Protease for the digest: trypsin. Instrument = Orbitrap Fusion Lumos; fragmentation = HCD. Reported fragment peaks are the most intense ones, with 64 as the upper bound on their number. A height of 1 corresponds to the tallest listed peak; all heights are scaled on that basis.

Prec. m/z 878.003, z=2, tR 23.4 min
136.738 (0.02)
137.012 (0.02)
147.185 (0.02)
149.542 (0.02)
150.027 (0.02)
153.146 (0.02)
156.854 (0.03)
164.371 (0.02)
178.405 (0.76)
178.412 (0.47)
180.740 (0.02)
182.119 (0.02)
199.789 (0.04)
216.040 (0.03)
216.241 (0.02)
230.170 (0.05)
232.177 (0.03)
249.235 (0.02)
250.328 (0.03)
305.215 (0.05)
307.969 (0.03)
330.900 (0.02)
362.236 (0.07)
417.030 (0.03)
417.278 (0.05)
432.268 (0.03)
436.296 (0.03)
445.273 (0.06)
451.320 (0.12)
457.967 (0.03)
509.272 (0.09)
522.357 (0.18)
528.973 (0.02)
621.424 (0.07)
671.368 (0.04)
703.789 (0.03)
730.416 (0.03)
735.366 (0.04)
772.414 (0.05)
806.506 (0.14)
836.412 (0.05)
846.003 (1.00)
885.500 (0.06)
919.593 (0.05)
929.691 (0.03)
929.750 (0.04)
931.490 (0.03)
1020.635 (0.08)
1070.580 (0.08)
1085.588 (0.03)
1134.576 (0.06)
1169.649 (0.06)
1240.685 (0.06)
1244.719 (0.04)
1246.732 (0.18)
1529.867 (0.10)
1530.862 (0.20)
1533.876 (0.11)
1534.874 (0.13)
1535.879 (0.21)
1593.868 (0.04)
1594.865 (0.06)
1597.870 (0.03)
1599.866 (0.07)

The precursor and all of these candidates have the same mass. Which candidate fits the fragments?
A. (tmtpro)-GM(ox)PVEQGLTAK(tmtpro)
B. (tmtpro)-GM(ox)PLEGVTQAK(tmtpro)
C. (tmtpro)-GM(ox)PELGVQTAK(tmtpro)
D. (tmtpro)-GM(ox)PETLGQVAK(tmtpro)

Answer: D
Count of matched b and y ions: 5 for A, 5 for B, 7 for C and 12 for D.

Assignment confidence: 99%
Ions assigned: 305.215 = whole tag, 362.236 = b1, 445.273 = b2-CH4SO, 451.320 = y1, 509.272 = b2, 522.357 = y2, 621.424 = y3, 671.368 = b4-CH4SO, 735.366 = b4, 772.414 = b5-CH4SO, 806.506 = y5, 836.412 = b5, 846.003 = precursor-CH4SO++, 885.500 = b6-CH4SO, 919.593 = y6, 931.490 = b6-H2O, 1020.635 = y7, 1070.580 = b8-CH4SO, 1134.576 = b8, 1169.649 = b9-CH4SO, 1240.685 = b10-CH4SO, 1246.732 = y9